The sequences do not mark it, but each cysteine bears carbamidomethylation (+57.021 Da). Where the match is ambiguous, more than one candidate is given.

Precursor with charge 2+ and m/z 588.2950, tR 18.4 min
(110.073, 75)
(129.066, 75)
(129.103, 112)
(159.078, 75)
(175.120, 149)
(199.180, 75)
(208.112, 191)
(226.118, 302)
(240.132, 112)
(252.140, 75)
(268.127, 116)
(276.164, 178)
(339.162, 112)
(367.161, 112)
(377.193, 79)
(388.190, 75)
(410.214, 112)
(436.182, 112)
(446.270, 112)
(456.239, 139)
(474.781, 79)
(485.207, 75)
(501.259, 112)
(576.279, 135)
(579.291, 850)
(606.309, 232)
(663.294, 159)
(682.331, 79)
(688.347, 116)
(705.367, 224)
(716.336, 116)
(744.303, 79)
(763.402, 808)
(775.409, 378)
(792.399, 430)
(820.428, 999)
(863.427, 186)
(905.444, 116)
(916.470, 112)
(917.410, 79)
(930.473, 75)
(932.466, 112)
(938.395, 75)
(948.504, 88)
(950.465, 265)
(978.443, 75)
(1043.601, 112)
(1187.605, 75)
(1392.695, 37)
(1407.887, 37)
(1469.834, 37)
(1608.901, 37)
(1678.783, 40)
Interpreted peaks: [(175.120, "y1 +R"), (446.270, "y4 +SLA"), (606.309, "y5 +C"), (705.367, "y6 +V"), (792.399, "y7 +S"), (863.427, "y8 +A"), (950.465, "y9 +S"), (226.118, "b2 +QP"), (688.347, "y6-NH3"), (388.190, "y7-NH3²⁺"), (932.466, "y9-H2O"), (367.161, "b4-NH3"), (579.291, "precursor-H2O²⁺")]
Putative peptide: QPSASVCSLAR
Estimated confidence: firm
Modified residues: only the fixed ones | Elemental formula: C47H82N16O17S | Error: -0.9 ppm | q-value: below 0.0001 | Neutral mass: 1174.575 Da | Order not shown by the fragments: Q1-P2, S8-A10

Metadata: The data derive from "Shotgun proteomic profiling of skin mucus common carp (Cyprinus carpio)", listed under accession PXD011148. This sample is of Cyprinus carpio origin. Mucus solubilized in urea/thiourea/CHAPS lysis buffer, sonicated; 1D SDS-PAGE, silver staining, in-gel trypsin digestion; nano-LC on a 25 cm PepMap C18 column, TripleTOF 5600+ with IDA library runs and SWATH quantification. Experimental condition: material: skin mucus; treatment: non-exposed control; group: non-exposed control. The proteins underwent trypsin digestion. The experiment used TripleTOF 5600 as its mass spectrometer.